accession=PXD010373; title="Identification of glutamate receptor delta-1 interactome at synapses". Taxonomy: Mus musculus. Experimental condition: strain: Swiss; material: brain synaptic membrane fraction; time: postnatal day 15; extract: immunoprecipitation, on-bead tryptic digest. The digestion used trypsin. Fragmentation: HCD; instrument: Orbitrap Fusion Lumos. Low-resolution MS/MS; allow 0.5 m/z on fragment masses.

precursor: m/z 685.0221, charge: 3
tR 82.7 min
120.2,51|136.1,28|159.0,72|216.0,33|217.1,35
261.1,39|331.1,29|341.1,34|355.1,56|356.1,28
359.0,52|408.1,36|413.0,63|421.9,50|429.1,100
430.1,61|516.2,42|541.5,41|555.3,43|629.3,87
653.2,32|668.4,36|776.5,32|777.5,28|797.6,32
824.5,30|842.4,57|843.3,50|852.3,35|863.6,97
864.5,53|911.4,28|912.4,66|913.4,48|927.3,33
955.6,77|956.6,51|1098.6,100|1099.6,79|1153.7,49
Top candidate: SGIIRNNSIWDELFFNK 0.99
Calculated mass: 2052.0429 Da | Share of listed intensity explained: 41% | Cleavages seen: 8 of 16 | Protein match: Long-chain-fatty-acid--CoA ligase 6 (Acsl6, Q91WC3) | Organism: Mus musculus | Order taken from the database: S1-S8, N16-K17
Marked peaks: 120.2 -> imm(F) | 159.0 -> imm(W) | 261.1 -> y2 | 408.1 -> y3 | 421.9 -> b8^2+ | 555.3 -> y4 | 629.3 -> b11^2+ | 668.4 -> y5 | 797.6 -> y6 | 824.5 -> b8-18 | 842.4 -> b8 or y13^2+ | 912.4 -> y7 | 913.4 -> y7 isotope | 1098.6 -> y8 | 1099.6 -> y8 isotope